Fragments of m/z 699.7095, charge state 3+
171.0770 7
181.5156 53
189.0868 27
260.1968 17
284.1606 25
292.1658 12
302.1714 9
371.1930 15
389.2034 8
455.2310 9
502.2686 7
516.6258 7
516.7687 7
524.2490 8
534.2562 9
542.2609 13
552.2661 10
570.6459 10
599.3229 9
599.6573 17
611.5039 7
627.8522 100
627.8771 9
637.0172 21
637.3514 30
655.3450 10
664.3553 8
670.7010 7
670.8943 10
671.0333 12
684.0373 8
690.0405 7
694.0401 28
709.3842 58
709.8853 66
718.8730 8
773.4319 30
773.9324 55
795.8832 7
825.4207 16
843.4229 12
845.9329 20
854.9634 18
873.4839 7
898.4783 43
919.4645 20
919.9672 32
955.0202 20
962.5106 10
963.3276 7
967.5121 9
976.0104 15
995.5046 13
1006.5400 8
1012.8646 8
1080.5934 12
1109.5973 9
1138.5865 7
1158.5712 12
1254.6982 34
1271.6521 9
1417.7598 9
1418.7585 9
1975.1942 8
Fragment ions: 627.8522 y12^2, 709.8853 y13^2+i, 709.3842 y13^2, 773.9324 y14^2+i, 898.4783 y16^2, 1254.6982 y12, 919.9672 b17^2+i, 773.4319 y14^2, 637.3514 y17^3+i, 694.0401 precursor-17^3, 189.0868 b2, 284.1606 b3-18, 637.0172 y17^3, 845.9329 b16^2, 919.4645 b17^2, 955.0202 y17^2, 854.9634 y15^2, 260.1968 y2, 599.6573 y16^3+i, 825.4207 b7-18, 371.1930 b4-18, 976.0104 b18^2, 542.2609 int(SYKY), 843.4229 b7, 292.1658 int(YK), 671.0333 y18^3+i, 552.2661 b5, 599.3229 y16^3, 1418.7585 y13+i, 455.2310 int(YKY), 302.1714 b3, 534.2562 b5-18, 1417.7598 y13, 389.2034 b4, 670.7010 y18^3, 873.4839 y8, 171.0770 b2-18
Top candidate: STLSYKYPAGRPNPTGFLK
Certainty: 0.99
PTMs: none
Formula: C97H149N25O27
Monoisotopic mass: 2096.1055 Da
Precursor error: +0.6 ppm
Bond coverage: 11 of 18
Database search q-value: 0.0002
From protein: Parkin-co-regulated gene product (PACRG, B1B601)
Organism: Chlamydomonas reinhardtii

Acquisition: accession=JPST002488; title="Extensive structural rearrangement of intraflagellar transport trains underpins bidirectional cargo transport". Source organism: Chlamydomonas reinhardtii. Recorded for this sample: strain: CC-4422 (dhc1b-3, mt+); genotype: dhc1b-3 temperature-sensitive dynein-2 heavy chain mutant; material: cilia; treatment: 34 °C for 10 hours, in situ DSSO cross-linking; medium: Tris-acetate-phosphate (TAP); extract: DSSO cross-linked peptides, size exclusion chromatography fraction; fraction: SEC C4. Peptides were generated by digestion with trypsin. Note that the instrument was Orbitrap Eclipse.